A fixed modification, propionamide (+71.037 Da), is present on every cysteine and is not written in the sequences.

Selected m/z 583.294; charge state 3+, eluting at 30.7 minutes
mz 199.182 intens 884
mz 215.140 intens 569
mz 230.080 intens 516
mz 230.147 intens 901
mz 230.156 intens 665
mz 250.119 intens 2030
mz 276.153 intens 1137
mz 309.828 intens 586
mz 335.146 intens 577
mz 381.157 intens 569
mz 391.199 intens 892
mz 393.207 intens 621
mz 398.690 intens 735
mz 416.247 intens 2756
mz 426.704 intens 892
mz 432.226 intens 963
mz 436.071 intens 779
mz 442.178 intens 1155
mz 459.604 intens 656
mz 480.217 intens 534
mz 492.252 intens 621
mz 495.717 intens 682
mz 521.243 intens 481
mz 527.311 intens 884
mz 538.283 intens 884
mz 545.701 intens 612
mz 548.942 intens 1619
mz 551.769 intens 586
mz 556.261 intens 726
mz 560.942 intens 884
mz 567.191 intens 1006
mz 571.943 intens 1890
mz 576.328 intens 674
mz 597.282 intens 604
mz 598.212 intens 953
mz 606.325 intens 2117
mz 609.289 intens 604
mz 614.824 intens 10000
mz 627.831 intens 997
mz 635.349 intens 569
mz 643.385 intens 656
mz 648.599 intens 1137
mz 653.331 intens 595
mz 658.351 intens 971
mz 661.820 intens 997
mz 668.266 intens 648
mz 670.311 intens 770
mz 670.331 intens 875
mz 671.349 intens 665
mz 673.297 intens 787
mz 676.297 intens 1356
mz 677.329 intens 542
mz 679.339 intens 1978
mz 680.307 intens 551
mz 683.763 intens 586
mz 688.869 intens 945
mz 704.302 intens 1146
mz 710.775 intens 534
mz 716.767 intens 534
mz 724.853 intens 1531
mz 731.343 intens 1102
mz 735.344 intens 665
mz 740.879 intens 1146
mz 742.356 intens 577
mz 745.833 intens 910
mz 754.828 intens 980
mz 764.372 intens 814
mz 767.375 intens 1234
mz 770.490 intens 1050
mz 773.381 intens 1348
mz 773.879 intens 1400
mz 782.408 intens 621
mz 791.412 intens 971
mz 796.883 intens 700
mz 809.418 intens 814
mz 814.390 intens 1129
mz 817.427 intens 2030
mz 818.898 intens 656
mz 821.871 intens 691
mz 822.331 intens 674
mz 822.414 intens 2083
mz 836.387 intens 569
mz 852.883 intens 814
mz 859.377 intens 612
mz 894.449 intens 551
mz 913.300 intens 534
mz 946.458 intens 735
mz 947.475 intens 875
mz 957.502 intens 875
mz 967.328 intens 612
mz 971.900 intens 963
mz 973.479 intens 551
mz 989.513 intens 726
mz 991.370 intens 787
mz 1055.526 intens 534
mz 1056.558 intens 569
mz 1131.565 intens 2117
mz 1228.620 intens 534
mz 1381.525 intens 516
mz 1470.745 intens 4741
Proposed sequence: NYLEPGKECVQPATK (99%)
Mods: only the fixed ones; Formula: C76H122N20O25S; Calculated mass: 1746.8611 Da; Intensity explained: 30%; Protein match: Sarcoplasmic/endoplasmic reticulum calcium ATPase 2 (ATP2A2, P16615); Protein positions: 989-1003; Species: Homo sapiens; Precursor neutral mass: 1746.860 Da; Order not fixed by the main ion series: N1-Y2, G6-K7, V10-Q11, P12-K15
Ion assignments: 416.247: y4, 643.385: y6, 817.427: y7, 946.458: y8, 1131.565: y10, 1228.620: y11, 614.824: y11^2+, 679.339: y12^2+, 1470.745: y13, 391.199: b3, 230.147: y2-H2O, 1056.558: y9-H2O, 670.331: y12-H2O^2+, 742.356: b13-NH3^2+, 250.119: a2

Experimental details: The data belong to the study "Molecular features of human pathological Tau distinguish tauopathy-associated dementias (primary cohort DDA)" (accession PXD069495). This one is from Homo sapiens. Sample conditions: material: cerebral cortex; clinical group: chronic traumatic encephalopathy; extract: sarkosyl-insoluble fraction. Proteolysis was carried out with trypsin. Tandem mass spectra were obtained on timsTOF Pro.